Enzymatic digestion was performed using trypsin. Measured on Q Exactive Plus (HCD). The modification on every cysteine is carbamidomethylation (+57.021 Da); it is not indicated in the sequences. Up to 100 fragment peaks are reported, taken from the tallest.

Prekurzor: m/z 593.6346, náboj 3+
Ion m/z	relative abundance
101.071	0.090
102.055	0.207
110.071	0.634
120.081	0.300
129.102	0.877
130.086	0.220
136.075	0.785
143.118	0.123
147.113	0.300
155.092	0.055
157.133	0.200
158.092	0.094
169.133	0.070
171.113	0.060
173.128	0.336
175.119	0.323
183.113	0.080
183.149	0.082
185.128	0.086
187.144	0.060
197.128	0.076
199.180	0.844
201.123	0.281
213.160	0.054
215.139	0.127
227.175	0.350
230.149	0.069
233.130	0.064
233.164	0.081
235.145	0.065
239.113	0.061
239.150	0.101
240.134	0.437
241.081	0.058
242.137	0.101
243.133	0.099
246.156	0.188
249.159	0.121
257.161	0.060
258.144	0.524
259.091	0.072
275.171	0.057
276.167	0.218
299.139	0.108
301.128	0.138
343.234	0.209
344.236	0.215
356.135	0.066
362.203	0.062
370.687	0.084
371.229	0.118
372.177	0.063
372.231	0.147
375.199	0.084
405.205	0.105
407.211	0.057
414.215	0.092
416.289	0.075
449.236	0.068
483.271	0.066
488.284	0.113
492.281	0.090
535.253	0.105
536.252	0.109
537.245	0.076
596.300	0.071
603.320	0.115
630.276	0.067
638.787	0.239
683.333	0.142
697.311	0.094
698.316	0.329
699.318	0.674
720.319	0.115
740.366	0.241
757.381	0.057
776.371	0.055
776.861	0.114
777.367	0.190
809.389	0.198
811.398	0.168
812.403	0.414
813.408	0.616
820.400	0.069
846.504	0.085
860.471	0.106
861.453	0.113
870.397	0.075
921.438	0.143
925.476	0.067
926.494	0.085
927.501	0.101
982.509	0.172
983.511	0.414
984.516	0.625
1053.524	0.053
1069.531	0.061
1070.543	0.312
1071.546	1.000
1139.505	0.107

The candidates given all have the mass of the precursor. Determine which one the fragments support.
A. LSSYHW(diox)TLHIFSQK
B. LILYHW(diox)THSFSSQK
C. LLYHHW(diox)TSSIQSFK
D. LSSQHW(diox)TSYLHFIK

Answer: B

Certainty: 90%
Assigned peaks:
129.102,y1-H2O
199.180,a2
136.075,immonium Y
110.071,immonium H
258.144,y2-NH3
227.175,b2
120.081,immonium F
147.113,y1
638.787,y10++
130.086,y1-NH3
777.367,y12++ 13C
921.438,y8
683.333,y6
720.319,y11++
776.861,y12++
1139.505,y9
414.215,int LYH
101.071,immonium Q
596.300,y5
820.400,y7
449.236,y4
630.276,y10-NH3++
362.203,y3
257.161,y2-H2O
275.171,y2